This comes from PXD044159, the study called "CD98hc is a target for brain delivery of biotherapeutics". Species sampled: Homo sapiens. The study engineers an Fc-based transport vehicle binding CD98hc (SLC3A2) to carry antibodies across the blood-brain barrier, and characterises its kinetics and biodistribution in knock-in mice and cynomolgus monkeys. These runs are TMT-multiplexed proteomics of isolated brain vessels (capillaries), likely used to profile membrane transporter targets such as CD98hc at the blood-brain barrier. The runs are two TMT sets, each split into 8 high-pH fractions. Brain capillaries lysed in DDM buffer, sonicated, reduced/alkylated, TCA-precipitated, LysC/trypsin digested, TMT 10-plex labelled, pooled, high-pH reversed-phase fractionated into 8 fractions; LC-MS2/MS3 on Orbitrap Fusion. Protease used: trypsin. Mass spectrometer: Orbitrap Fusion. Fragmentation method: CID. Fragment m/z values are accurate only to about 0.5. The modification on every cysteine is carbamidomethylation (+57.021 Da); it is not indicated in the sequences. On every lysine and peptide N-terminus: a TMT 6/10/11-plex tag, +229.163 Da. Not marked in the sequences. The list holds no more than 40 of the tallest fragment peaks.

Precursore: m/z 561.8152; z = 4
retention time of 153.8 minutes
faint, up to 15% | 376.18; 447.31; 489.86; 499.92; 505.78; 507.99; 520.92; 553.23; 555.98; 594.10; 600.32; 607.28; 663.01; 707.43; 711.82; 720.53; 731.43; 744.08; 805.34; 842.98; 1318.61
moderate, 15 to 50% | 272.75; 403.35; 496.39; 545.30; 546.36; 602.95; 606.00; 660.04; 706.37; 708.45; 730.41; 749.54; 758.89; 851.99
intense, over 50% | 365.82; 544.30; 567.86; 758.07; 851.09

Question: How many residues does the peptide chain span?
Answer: 16 residues in total.

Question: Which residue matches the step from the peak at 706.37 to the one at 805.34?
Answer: The spacing of 98.97 matches valine (V), whose residue mass is 99.07.

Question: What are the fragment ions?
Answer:
- 376.18: y1
- 447.31: y2
- 544.30: y3
- 272.75: y3^2
- 730.41: y4
- 365.82: y4^2
- 520.92: y7^2
- 606.00: y9^2
- 663.01: y10^2
- 720.53: y11^2
- 607.28: b3
- 706.37: b4
- 805.34: b5
- 403.35: b5^2
- 546.36: b8^2
- 602.95: b9^2
- 1318.61: b10
- 660.04: b10^2
- 708.45: b11^2
- 758.07: b12^2
- 851.09: b13^2
- 711.82: y11-NH3^2 or y11-H2O^2
- 545.30: y3+i
- 707.43: b4+i
- 731.43: y4+i

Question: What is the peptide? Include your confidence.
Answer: TEFVVDNGLNPVWPAK
Match confidence: very high
Other contenders: none

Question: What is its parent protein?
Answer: 1-phosphatidylinositol 4,5-bisphosphate phosphodiesterase gamma-1 (PLCG1, P19174), residues 1128 to 1143.

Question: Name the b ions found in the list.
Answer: b3, b4, b5, b8, b9, b10, b11, b12 and b13.

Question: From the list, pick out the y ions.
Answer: y1, y2, y3, y4, y7, y9, y10 and y11.

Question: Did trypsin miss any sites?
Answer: Zero.